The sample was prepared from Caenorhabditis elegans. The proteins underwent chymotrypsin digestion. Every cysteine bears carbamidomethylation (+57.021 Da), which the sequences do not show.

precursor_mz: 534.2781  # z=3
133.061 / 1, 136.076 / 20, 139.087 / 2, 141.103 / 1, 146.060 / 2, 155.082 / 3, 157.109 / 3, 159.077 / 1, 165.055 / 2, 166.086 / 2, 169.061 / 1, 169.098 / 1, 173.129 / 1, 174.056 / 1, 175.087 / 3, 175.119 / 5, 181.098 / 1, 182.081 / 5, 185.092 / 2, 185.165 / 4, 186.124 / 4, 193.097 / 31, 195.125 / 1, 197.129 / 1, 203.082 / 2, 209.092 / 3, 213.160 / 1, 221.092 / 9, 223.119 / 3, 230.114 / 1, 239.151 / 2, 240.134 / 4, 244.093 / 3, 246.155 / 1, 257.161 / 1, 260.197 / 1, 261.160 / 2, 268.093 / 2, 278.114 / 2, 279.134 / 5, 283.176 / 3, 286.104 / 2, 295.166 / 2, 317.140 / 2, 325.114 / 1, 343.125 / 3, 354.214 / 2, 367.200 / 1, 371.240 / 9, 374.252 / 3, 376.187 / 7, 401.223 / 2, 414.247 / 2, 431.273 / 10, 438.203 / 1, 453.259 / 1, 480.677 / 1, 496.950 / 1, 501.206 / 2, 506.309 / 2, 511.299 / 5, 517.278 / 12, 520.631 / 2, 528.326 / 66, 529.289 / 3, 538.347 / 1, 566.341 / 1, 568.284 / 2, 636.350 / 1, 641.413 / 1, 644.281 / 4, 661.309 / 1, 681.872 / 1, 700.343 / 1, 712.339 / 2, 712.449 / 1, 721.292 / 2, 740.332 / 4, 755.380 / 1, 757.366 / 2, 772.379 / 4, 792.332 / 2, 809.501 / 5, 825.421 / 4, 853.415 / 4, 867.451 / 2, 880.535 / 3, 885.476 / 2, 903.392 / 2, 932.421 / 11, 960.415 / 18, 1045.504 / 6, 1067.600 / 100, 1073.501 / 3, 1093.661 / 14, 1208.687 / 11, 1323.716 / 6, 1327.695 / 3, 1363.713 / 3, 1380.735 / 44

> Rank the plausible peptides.
GYGDDGRAPAIPGKAR (confidence 0.99)

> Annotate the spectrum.
528.326 y5, 1380.735 y14, 193.097 a2, 136.076 immonium Y, 960.415 b10, 1093.661 y11, 1208.687 y12, 932.421 a10, 431.273 y4, 221.092 b2, 1045.504 a11, 1323.716 y13, 511.299 y5-NH3, 175.119 y1, 809.501 y8, 240.134 internal-APA, 186.124 internal-GK, 1363.713 y14-NH3, 283.176 internal-PGK, 1073.501 b11, 157.109 y1-H2O, 880.535 y9, 374.252 y3, 155.082 internal-PG, 354.214 internal-PGKA, 792.332 b8, 721.292 b7, 203.082 b2-H2O, 414.247 y4-NH3, 278.114 b3, 257.161 internal-GKA, 169.098 internal-AP, 681.872 y14-H2O²⁺, 141.103 internal-AP-CO, 246.155 y2, 641.413 y6, 712.449 y7